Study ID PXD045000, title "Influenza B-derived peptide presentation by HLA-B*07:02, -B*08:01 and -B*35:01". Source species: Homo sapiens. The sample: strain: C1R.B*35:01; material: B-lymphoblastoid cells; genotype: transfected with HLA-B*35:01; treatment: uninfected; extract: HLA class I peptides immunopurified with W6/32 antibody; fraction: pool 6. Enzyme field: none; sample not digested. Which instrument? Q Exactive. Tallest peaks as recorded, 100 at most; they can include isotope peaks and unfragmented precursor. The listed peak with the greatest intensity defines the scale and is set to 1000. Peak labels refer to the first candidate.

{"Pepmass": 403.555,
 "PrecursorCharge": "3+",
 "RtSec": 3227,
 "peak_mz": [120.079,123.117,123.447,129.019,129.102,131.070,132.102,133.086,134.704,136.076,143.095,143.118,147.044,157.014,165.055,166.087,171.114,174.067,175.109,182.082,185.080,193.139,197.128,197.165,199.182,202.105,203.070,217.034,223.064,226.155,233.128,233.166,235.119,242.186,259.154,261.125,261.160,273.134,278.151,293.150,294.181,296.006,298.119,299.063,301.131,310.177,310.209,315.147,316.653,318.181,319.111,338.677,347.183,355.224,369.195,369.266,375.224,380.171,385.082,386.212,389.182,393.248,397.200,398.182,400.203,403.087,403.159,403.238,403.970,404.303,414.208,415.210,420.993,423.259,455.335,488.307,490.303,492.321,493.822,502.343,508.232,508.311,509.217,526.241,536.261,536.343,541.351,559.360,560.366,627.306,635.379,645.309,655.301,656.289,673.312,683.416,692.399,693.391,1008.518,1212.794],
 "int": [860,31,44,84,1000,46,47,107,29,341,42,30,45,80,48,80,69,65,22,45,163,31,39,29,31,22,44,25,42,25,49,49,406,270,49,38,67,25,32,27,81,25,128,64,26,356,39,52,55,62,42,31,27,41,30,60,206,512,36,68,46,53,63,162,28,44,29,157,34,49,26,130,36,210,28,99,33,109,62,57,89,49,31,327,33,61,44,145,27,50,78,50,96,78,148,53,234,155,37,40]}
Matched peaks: 120.079 [immonium F] | 136.076 [immonium Y] | 182.082 [y1] | 235.119 [b2] | 293.150 [y2-NH3] | 310.177 [y2] | 380.171 [b3-H2O] | 389.182 [internal PYQ] | 398.182 [b3] | 423.259 [y3] | 508.232 [b4-H2O] | 509.217 [b4-NH3] | 526.241 [b4] | 536.343 [y4] | 655.301 [b5-H2O] | 656.289 [b5-NH3] | 673.312 [b5] | 683.416 [y5]
Best candidate: HPYQFLLKY 99%
Elemental formula: C61H85N13O13; Theoretical neutral mass: 1207.6390 Da; Explained intensity: 39%; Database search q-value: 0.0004; Protein: Cyclin-K (CCNK, O75909); Protein's organism: Homo sapiens; Precursor neutral mass: 1207.643 Da; Order not fixed by the main ion series: H1-P2